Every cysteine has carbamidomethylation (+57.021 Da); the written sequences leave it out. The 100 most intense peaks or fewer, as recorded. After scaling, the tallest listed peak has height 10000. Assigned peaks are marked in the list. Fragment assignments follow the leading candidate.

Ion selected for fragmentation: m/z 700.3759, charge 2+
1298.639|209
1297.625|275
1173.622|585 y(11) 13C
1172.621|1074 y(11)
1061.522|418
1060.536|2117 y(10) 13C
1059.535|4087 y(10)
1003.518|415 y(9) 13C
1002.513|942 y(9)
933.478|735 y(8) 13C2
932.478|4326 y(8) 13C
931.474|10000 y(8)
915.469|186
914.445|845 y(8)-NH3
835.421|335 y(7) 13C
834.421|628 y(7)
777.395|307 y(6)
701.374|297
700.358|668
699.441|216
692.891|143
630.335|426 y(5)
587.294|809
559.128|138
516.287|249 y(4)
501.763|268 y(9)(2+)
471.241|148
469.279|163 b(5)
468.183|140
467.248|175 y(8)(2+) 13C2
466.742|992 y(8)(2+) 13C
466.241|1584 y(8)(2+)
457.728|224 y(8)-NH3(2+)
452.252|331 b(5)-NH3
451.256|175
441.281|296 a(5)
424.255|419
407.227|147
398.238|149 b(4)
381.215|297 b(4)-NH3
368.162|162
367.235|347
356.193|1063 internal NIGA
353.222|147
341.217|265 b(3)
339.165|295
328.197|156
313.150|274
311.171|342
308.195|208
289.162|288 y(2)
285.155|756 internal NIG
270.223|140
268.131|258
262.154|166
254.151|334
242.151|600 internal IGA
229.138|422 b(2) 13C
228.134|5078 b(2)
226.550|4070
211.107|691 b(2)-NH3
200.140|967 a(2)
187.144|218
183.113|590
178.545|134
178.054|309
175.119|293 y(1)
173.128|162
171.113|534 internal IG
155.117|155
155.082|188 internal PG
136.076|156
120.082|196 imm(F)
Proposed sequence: LNIGAPGFNNLNR, almost certain, 99%
Mods: none
Formula: C61H98N20O18
Calculated monoisotopic mass: 1398.7368 Da
Precursor mass error: +0.3 ppm
Intensity explained: 77%

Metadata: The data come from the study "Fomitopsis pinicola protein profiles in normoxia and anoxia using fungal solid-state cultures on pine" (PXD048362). The sample comes from Fomitopsis pinicola. Digestion protease: trypsin. Acquisition was done on Orbitrap Exploris 480.